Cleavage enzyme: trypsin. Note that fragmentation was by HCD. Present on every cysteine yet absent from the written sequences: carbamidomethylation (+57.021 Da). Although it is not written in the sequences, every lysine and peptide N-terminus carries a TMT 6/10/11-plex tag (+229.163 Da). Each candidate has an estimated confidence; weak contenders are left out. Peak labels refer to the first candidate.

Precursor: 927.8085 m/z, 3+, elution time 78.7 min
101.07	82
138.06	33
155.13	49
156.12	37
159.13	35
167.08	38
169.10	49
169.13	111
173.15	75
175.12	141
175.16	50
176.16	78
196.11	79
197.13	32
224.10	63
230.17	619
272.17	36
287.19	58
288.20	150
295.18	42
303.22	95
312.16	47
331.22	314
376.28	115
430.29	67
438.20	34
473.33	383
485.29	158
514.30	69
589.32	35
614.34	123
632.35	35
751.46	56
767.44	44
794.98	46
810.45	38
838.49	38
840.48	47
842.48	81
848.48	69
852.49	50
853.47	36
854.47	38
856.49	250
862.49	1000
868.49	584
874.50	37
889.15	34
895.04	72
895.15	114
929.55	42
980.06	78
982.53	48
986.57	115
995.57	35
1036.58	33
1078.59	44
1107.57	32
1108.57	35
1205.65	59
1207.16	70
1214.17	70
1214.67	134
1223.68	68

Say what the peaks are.
tag ion 230.17
b1 331.22
y2 288.20
y1 175.12
b4-H3PO4 614.34
y14-H3PO4²⁺ 986.57
prec-H3PO4³⁺ 895.15
a1 303.22
y12²⁺ 895.04
y4 514.30
b2 430.29
y9²⁺ 751.46
y10²⁺ 794.98
y13-H3PO4²⁺ 929.55
y11²⁺ 838.49

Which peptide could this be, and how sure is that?
TVS[Phospho]DNS[Phospho]LSSSKEGKPELR, probability 95%